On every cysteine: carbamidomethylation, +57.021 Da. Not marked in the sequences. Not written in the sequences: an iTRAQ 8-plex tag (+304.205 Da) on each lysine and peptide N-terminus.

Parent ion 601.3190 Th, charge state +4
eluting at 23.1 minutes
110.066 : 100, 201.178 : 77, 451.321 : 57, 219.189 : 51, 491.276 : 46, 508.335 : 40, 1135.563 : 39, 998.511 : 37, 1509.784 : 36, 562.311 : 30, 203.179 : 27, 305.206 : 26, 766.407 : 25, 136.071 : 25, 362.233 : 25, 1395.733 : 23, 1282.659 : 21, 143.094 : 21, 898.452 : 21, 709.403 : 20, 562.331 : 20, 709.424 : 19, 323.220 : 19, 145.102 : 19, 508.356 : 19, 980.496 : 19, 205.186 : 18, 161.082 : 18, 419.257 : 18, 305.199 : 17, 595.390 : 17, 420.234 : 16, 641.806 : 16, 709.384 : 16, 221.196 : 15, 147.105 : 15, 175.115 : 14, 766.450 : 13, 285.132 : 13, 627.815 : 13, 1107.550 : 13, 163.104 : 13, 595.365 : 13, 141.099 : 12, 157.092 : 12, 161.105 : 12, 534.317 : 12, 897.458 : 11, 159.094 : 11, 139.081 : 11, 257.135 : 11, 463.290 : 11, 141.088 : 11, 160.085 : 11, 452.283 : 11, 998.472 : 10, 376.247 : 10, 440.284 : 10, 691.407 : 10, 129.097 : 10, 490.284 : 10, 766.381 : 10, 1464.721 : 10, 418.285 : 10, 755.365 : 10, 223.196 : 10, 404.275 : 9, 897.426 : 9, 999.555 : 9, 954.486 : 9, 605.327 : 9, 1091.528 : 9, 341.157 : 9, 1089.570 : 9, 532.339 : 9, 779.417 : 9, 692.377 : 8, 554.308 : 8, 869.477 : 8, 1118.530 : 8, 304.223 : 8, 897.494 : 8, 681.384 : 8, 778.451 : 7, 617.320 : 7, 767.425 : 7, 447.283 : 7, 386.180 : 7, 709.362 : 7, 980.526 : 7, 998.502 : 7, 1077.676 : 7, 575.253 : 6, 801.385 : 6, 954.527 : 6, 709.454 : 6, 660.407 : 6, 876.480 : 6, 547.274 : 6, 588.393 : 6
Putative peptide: GEAFGMTHFINPSNSGK 99%
Modified residues: only the fixed ones | Precursor error: +6.6 ppm | Share of listed intensity explained: 29% | Bond coverage: 14 of 16 | Source protein: Enoyl reductase (ER) domain-containing protein (Ahy_B03g067565, A0A445A786) | Protein positions: 351-367 | Species: Arachis hypogaea
Fragment ions:
| m/z | ion |
|---|---|
| 451.321 | y(1) |
| 508.335 | y(2) |
| 595.365 | y(3) |
| 709.424 | y(4) |
| 362.233 | b(1) |
| 491.276 | b(2) |
| 562.311 | b(3) |
| 709.384 | b(4) |
| 766.407 | b(5) |
| 897.458 | b(6) |
| 998.502 | b(7) |
| 1135.563 | b(8) |
| 641.806 | b(9)²⁺ |
| 755.365 | b(11)²⁺ |
| 691.407 | y(4)-H2O |
| 692.377 | y(4)-NH3 |
| 778.451 | y(5)-H2O |
| 779.417 | y(5)-NH3 |
| 876.480 | y(6)-NH3 |
| 980.496 | b(7)-H2O |
| 463.290 | a(2) |
| 534.317 | a(3) |
| 681.384 | a(4) |
| 1107.550 | a(8) |
| 386.180 | int(THF) |

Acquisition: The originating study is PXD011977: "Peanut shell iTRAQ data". Species of origin: Arachis hypogaea. The proteins underwent trypsin digestion. Recorded on TripleTOF 5600.